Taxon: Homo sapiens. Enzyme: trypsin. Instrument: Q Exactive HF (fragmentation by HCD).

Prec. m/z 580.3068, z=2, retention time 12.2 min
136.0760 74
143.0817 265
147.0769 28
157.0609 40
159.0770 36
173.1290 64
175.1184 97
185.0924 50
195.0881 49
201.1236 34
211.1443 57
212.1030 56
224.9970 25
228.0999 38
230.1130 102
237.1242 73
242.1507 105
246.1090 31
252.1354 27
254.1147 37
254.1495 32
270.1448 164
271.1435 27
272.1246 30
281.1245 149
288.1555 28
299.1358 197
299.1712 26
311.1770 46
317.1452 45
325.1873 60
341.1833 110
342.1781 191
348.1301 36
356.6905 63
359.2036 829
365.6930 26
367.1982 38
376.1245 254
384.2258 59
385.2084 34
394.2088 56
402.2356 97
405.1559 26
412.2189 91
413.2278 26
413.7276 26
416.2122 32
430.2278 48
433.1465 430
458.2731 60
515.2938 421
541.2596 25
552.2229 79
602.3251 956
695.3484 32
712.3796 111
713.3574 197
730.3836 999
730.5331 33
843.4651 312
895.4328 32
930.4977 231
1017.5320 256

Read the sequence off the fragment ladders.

Charge 2+ and m/z 580.3068 put the neutral mass of the precursor at 1158.599 Da.

y ions, from the C-terminus, starting at water plus a proton (19.018):
y1 175.1184: +156.1006 = R
y3 359.2036: +184.0852 = perhaps P + S (order unknown)
y4 458.2731: +99.0695 = V
y5 515.2938: +57.0207 = G
y6 602.3251: +87.0313 = S
y7 730.3836: +128.0585 = Q
y8 843.4651: +113.0815 = L/I
y9 930.4977: +87.0326 = S
y10 1017.5320: +87.0343 = S
Delta (MH+ - last y): 142.07 = perhaps A + A

b ladder (N-terminus first), start = proton (1.007):
b2 143.0817: +142.0744 = perhaps A + A
b3 230.1130: +87.0313 = S
b4 317.1452: +87.0322 = S
b5 430.2278: +113.0826 = L/I

Putting the steps together: [gap 142.0744]SSLQSGV[gap 184.0852]R. This is not a full sequence. Read L as L or I.

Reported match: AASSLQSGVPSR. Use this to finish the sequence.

142.0744 Da is AA, whose residues add up to 142.074.
184.0852 Da is PS, whose residues add up to 184.085.
Whole peptide: calculated 1158.599 Da, measured 1158.599.

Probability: 99%
Peak assignments: b2 (143.08); internal-AS (159.08); internal-SL-28 (173.13); y1 (175.12); internal-PS (185.09); internal-SL (201.12); b3-18 (212.10); internal-ASS-18 (228.10); b3 (230.11); internal-LQ (242.15); internal-ASS (246.11); internal-GVP (254.15); internal-SSL-18 (270.14); internal-SSL (288.16); b4-18 (299.14); b4 (317.15); internal-SGVP (341.18); y3-17 (342.18); y7-18(2+) (356.69); y3 (359.20); y7(2+) (365.69); a5 (402.24); b5-18 (412.22); y8-18(2+) (413.23); y8-17(2+) (413.73); internal-SSLQ (416.21); b5 (430.23); y4 (458.27); y5 (515.29); b6-17 (541.26); y6 (602.33); y7-18 (712.38); y7-17 (713.36); y7 (730.38); y8 (843.47); y9 (930.50); y10 (1017.53)